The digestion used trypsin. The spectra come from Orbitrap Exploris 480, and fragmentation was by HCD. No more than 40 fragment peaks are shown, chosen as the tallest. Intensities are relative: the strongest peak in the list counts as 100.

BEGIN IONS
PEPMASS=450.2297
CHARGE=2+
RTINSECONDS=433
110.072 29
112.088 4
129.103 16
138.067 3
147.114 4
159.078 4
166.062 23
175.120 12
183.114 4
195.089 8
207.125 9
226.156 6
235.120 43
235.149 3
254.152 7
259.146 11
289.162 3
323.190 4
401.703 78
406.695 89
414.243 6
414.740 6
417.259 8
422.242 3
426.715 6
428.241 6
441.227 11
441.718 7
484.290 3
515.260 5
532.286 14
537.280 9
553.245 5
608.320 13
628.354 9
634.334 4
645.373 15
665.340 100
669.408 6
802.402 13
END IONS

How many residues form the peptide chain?
It has 9 residues.

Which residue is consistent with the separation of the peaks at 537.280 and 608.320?
The observed gap, 71.040, agrees with the residue mass of alanine (A), 71.037.

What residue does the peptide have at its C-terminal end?
R, arginine.

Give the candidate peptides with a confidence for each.
PHGAGFGTR
Match confidence: high
Not ruled out: none close

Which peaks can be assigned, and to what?
- y7, 665.340
- y8++, 401.703
- b2, 235.120
- immonium H, 110.072
- y8, 802.402
- y6, 608.320
- y1, 175.120
- precursor-H2O++, 441.227
- y5, 537.280
- a2, 207.125
- internal-HG, 195.089
- precursor-NH3++, 441.718
- internal-GT, 159.078
- immonium R-NH3, 112.088